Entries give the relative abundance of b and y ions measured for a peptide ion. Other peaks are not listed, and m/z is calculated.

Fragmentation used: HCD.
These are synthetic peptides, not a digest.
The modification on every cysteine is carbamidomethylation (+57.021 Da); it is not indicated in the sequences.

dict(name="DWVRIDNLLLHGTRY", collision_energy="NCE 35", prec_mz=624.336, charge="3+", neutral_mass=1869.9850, peaks=[(633.310, 100, "y5"), (496.251, 70, "y4"), (317.159, 69, "y5++"), (746.394, 69, "y6"), (1012.521, 51, "b8"), (899.437, 49, "b7"), (1125.605, 28, "b9"), (182.081, 27, "y1"), (373.701, 19, "y6++"), (785.394, 19, "b6"), (859.478, 17, "y7"), (1238.689, 17, "b10"), (450.222, 14, "b7++"), (506.764, 10, "b8++"), (302.114, 9, "b2"), (430.243, 6, "y7++"), (439.230, 5, "y3"), (338.182, 4, "y2"), (543.806, 4, "y9++"), (557.283, 4, "b4"), (670.367, 4, "b5"), (688.378, 4, "b11++"), (563.306, 2, "b9++"), (657.862, 2, "y11++")])

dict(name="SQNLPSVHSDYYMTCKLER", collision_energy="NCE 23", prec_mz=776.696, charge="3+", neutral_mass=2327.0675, peaks=[(943.432, 100, "y15++"), (1056.996, 26, "y17++"), (216.098, 20, "b2"), (443.225, 19, "b4"), (330.141, 17, "b3"), (999.974, 9, "y16++"), (801.856, 4, "y12++"), (632.297, 2, "y9++"), (894.906, 2, "y14++")])

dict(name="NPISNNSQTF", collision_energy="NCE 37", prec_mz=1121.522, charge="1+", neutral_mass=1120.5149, peaks=[(325.187, 100, "b3"), (212.103, 46, "b2"), (395.193, 27, "y3"), (412.219, 26, "b4"), (166.086, 17, "y1"), (526.262, 13, "b5"), (267.134, 10, "y2"), (596.267, 9, "y5"), (710.310, 6, "y6"), (640.305, 3, "b6"), (727.337, 1, "b7")])

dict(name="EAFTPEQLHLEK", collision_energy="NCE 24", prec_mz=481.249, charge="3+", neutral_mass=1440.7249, peaks=[(497.272, 100, "y8++"), (547.796, 19, "y9++"), (201.087, 3, "b2"), (621.330, 3, "y10++"), (767.441, 3, "y6"), (993.536, 3, "y8"), (147.113, 2, "y1"), (526.298, 2, "y4"), (896.484, 2, "y7"), (276.155, 1, "y2"), (389.239, 1, "y3"), (448.745, 1, "y7++"), (639.382, 1, "y5")])

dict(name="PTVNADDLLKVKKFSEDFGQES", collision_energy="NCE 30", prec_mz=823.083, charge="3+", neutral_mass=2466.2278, peaks=[(199.108, 100, "b2"), (1135.071, 33, "y20++"), (1085.537, 32, "y19++"), (951.004, 30, "b17++"), (1185.595, 24, "y21++"), (713.310, 23, "b7"), (1117.079, 23, "b20++"), (412.219, 22, "b4"), (1024.539, 21, "b18++"), (235.092, 20, "y2"), (1053.049, 20, "b19++"), (939.478, 19, "b9"), (106.050, 18, "y1"), (298.176, 17, "b3"), (583.824, 17, "b11++"), (598.283, 17, "b6"), (483.256, 15, "b5"), (826.394, 15, "b8"), (567.241, 13, "y5"), (1067.573, 13, "b10"), (1173.506, 13, "y10"), (1028.515, 12, "y18++"), (1181.600, 12, "b21++"), (785.454, 11, "b14++"), (893.491, 10, "b16++"), (363.151, 9, "y3"), (1301.601, 9, "y11"), (647.872, 8, "b12++"), (420.173, 7, "y4")])

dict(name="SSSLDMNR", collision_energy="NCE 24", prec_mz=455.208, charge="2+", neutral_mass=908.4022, peaks=[(535.229, 100, "y4"), (735.345, 99, "y6"), (175.071, 43, "b2"), (648.313, 42, "y5"), (420.202, 26, "y3"), (368.176, 10, "y6++"), (262.103, 9, "b3"), (289.162, 8, "y2"), (411.692, 6, "y7++"), (822.377, 6, "y7"), (324.660, 4, "y5++"), (175.119, 3, "y1"), (375.187, 2, "b4"), (490.214, 2, "b5")])